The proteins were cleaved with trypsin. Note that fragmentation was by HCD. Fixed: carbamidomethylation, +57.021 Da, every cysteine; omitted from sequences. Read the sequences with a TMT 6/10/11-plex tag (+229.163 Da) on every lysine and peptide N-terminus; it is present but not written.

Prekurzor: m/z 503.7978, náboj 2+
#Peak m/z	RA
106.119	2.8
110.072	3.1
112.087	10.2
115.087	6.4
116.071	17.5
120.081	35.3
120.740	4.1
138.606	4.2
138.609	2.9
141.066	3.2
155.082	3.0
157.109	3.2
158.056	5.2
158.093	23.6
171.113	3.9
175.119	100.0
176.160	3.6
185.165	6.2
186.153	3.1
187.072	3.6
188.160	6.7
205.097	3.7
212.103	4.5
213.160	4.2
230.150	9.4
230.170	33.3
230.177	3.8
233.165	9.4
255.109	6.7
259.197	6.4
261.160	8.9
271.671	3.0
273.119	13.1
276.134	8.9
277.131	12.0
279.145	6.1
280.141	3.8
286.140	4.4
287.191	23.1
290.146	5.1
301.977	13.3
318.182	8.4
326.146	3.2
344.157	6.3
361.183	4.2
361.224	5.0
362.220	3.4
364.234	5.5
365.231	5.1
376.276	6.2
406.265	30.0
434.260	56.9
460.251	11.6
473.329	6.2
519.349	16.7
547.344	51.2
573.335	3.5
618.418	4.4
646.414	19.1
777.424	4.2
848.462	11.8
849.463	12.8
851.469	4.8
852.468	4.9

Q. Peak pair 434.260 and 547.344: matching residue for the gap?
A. Observed difference: 113.084. Matching residue: leucine or isoleucine (L/I). Residue mass: 113.084.

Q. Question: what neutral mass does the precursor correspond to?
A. M = (m/z − 1.00728) × 2 = 1005.581 Da.

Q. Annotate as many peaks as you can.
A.
- imm R-NH3, 112.087
- imm F, 120.081
- y1-H2O, 157.109
- y1-NH3, 158.093
- internal-VA, 171.113
- y1, 175.119
- internal-IV-CO, 185.165
- internal-AD, 187.072
- internal-IV, 213.160
- whole tag, 230.170
- internal-FI-CO, 233.165
- a1, 259.197
- internal-FI, 261.160
- y2-NH3, 273.119
- internal-VAD, 286.140
- b1, 287.191
- y2, 290.146
- y3-NH3, 344.157
- y3, 361.183
- a2, 406.265
- b2, 434.260
- y4, 460.251
- a3, 519.349
- b3, 547.344
- y5, 573.335
- a4, 618.418
- b4, 646.414

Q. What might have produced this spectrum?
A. GFIVADR, very strong